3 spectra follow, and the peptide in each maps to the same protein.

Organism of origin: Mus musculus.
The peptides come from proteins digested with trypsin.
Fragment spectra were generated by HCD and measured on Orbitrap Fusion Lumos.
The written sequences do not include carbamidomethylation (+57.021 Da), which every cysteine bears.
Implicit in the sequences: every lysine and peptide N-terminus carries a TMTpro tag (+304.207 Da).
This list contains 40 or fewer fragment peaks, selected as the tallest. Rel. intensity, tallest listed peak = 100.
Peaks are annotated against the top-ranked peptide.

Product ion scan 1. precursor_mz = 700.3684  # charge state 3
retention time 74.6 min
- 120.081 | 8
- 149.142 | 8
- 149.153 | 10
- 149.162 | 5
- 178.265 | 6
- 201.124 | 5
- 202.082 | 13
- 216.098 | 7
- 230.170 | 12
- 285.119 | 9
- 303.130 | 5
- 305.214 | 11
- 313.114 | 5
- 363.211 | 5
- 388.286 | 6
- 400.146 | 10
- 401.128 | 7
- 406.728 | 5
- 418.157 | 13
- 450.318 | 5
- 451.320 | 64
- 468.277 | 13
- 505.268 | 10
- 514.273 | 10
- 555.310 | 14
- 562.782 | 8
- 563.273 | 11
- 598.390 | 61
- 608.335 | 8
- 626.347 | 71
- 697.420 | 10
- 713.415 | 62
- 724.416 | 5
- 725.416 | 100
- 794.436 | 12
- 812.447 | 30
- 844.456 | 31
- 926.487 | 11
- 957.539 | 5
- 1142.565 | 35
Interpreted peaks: y1 451.320, y2 598.390, y3 713.415, y4 844.456, y5 957.539, b1 468.277, b2 555.310, b3 626.347, b4 725.416, b5 812.447, b6 926.487, b8 1142.565, b3-H2O 608.335, b5-H2O 794.436, a4 697.420, internal SN 202.082, internal NT 216.098, internal SNT-H2O 285.119, internal SNT 303.130, internal SNTD 418.157, imm. F 120.081, cleaved tag 305.214
What it could be: {"YSAVSNTDLMDFK": "almost certain"}

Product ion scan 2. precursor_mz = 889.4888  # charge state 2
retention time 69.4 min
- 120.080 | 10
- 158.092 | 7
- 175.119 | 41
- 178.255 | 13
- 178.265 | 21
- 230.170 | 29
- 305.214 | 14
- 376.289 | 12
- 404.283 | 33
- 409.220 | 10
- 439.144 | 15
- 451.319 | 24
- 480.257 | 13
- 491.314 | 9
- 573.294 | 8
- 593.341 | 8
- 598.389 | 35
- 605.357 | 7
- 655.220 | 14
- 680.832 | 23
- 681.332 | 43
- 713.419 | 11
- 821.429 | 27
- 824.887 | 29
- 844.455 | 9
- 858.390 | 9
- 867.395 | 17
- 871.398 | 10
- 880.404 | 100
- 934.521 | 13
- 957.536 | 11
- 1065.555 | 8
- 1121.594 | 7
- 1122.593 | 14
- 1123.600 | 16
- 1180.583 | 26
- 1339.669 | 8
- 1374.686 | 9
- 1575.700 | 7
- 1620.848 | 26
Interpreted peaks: y1 451.319, y2 598.389, y3 713.419, y4 844.455, y5 957.536, y9 1374.686, b1 404.283, b2 491.314, b3 605.357, b5 821.429, b6 934.521, b7 1065.555, b8 1180.583, a1 376.289, imm. F 120.080, cleaved tag 305.214
What it could be: {"VSNTDLMDFK": "almost certain"}

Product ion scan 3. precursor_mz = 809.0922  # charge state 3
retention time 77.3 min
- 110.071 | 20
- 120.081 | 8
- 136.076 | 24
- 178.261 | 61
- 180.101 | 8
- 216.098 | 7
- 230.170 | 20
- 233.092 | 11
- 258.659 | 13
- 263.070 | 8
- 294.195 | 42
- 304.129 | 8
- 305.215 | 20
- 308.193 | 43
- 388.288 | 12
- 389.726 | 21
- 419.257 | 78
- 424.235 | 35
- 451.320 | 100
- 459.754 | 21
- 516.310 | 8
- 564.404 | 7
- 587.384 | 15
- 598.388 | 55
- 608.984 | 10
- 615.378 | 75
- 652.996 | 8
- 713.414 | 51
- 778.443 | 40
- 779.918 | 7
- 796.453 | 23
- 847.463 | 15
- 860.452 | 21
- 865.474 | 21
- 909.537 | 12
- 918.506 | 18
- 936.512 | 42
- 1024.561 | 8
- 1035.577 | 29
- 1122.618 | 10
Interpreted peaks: y1 451.320, y2 598.388, y3 713.414, y4 860.452, b1 419.257, b2 516.310, b3 615.378, b4 778.443, b5 865.474, b6 936.512, b7 1035.577, b8 1122.618, y4-CH4SO 796.453, y5-CH4SO 909.537, y6-CH4SO 1024.561, b5-H2O 847.463, b6-H2O 918.506, a3 587.384, internal NT 216.098, internal M[Oxidation]D 263.070, imm. F 120.081, imm. Y 136.076, cleaved tag 305.215
What it could be: {"NPVYSAVSNTDLM[Oxidation]DFK": "almost certain"}

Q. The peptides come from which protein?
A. Natriuretic peptides A (Nppa, P05125).

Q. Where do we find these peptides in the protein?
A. NPVYSAVSNTDLMDFK (25-40), YSAVSNTDLMDFK (28-40), VSNTDLMDFK (31-40).

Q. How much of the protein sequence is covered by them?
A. Covered residues: 16/152 (11%).